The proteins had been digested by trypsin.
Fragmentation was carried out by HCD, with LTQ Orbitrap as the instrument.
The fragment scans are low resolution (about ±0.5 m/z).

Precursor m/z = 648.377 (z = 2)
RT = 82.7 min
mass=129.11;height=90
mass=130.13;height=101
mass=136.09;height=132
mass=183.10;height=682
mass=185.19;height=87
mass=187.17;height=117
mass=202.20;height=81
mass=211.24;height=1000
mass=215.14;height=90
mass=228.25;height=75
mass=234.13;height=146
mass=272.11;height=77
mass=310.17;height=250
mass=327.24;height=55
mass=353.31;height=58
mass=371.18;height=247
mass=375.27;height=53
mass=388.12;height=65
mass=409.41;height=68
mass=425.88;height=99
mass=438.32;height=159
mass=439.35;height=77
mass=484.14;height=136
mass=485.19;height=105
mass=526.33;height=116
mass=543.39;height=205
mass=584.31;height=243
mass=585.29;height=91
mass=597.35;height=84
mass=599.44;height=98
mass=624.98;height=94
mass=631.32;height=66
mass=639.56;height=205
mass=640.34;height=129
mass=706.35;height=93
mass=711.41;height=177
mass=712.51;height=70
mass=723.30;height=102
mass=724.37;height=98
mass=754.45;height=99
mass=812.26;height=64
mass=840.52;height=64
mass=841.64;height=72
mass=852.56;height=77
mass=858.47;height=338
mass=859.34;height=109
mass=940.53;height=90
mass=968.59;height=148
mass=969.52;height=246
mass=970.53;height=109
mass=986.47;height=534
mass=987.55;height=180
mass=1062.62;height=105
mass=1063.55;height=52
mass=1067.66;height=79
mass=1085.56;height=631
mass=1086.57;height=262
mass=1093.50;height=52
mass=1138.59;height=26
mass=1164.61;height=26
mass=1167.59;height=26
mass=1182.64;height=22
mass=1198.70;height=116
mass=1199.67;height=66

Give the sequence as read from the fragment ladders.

The neutral mass calculated from the precursor m/z 648.377 and charge 2+ is 1294.739 Da.

y series, read from the C-terminus, starting from water plus a proton (19.018):
y2 234.13: +215.11 = a mass that would fit K/Q + S, or N + T
y3 371.18: +137.05 = H
y4 484.14: +112.96 = L/I
y5 597.35: +113.21 = L/I
y6 711.41: +114.06 = N
y7 858.47: +147.06 = F
y8 986.47: +128.00 = K/Q
y9 1085.56: +99.09 = V
y10 1198.70: +113.14 = L/I
Remaining mass between the last y ion and MH+: 97.05 = P

b series from the N-terminal end, starting value H+ (1.007):
b2 211.24: +210.23 = a mass that would fit L/I + P
b3 310.17: +98.93 = V
b4 438.32: +128.15 = K/Q
b ion 1062.62: +624.30 = unidentified residues
The last b ion falls 215.12 short of MH+ minus water, which corresponds to a mass that would fit K/Q + S, or N + T

From these steps alone: PLV(K/Q)FNLLH[gap 215.11]. Mass does not tell L from I, so L stands for either.

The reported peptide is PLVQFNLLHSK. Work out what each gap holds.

- SK: calculated 215.127, observed 215.11
Its calculated mass is 1294.740 Da, and the precursor gives 1294.739.

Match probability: 99%
Peaks accounted for: y2 = 234.13; y3 = 371.18; y4 = 484.14; y5 = 597.35; y6 = 711.41; y7 = 858.47; y8 = 986.47; y9 = 1085.56; y9²⁺ = 543.39; y10 = 1198.70; b2 = 211.24; b3 = 310.17; b4 = 438.32; b9 = 1062.62; y1-H2O = 129.11; y1-NH3 = 130.13; y3-H2O = 353.31; y7-H2O = 840.52; y8-H2O = 968.59; y8-NH3 = 969.52; y9-H2O = 1067.66; a2 = 183.10; precursor-H2O²⁺ = 639.56; y6+i = 712.51; y7+i = 859.34; y8-NH3+i = 970.53; y8+i = 987.55; b9+i = 1063.55; y9+i = 1086.57; y10+i = 1199.67